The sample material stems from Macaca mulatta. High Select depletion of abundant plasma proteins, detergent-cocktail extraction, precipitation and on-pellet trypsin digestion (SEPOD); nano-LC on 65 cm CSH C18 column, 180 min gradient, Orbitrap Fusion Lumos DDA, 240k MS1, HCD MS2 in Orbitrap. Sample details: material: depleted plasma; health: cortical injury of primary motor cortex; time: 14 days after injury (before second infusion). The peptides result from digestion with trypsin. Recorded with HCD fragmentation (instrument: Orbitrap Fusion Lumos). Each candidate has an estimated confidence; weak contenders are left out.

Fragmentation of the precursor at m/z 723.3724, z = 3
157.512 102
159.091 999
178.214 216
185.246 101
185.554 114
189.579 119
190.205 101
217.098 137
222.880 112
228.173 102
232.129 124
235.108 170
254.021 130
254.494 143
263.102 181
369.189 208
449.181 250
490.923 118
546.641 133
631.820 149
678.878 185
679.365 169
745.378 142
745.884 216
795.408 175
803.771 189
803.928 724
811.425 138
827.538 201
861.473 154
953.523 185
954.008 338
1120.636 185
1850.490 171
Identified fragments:
| m/z | ion |
|---|---|
| 232.129 | y(2) +NV |
| 369.189 | y(3) +H |
| 1120.636 | y(10) |
| 678.878 | y(12)^2+ +HV |
| 803.928 | y(14)^2+ +SY |
| 953.523 | y(16)^2+ +WI |
| 263.102 | b(2) +FD |
| 449.181 | b(3) +W |
| 679.365 | y(6)-18 |
| 795.408 | y(14)-17^2+ |
| 235.108 | a(2) |
| 159.091 | imm. W |
Proposed sequence: FDWISYHVGRPLISQHNV (good, 90%)
Mods: none | Chemical formula: C101H146N28O26 | Mass error: -0.4 ppm | Bond coverage: 7 of 17 | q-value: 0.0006 | Measured neutral mass: 2167.095 Da